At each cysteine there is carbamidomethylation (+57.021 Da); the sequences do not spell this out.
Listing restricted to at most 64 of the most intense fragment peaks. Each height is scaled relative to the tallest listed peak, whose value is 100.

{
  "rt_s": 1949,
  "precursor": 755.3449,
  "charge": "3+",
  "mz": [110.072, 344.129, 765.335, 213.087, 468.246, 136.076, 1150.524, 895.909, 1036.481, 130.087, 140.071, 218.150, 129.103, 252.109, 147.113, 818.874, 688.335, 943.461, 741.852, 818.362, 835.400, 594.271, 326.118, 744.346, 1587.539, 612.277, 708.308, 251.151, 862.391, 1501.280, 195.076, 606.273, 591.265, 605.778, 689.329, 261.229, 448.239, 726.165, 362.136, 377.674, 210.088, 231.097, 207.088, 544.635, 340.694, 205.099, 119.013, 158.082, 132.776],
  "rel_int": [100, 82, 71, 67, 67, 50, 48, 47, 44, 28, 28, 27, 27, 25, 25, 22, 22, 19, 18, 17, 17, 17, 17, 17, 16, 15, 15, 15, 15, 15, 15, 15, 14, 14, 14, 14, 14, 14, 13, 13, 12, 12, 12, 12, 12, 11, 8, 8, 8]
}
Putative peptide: ETMIHNGPPHNSNFGYSYAK
Match confidence: 99%
Mass error: +0.5 ppm
Backbone bonds with an ion: 10 of 19
Taxon: Homo sapiens
Residues the ladder does not order: E1-T2, I4-H5, N6-H10, S12-N13, G15-Y16, S17-Y18
Matched peaks: imm H 110.072; y(1)-H2O 129.103; y(1)-NH3 130.087; imm Y 136.076; y(1) 147.113; internal-FG 205.099; b(2)-H2O 213.087; y(2) 218.150; b(2) 231.097; internal-IH 251.151; internal-HN 252.109; b(3)-H2O 344.129; b(3) 362.136; y(4) 468.246; b(5)-H2O 594.271; b(11)-H2O²⁺ 605.778; b(11)-NH3²⁺ 606.273; b(5) 612.277; y(6) 688.335; b(6)-H2O 708.308; b(7)-H2O 765.335; y(7)-NH3 818.362; y(7) 835.400; b(8)-H2O 862.391; y(9) 1036.481; y(10) 1150.524

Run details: Sample origin: Homo sapiens. Fragmentation = HCD.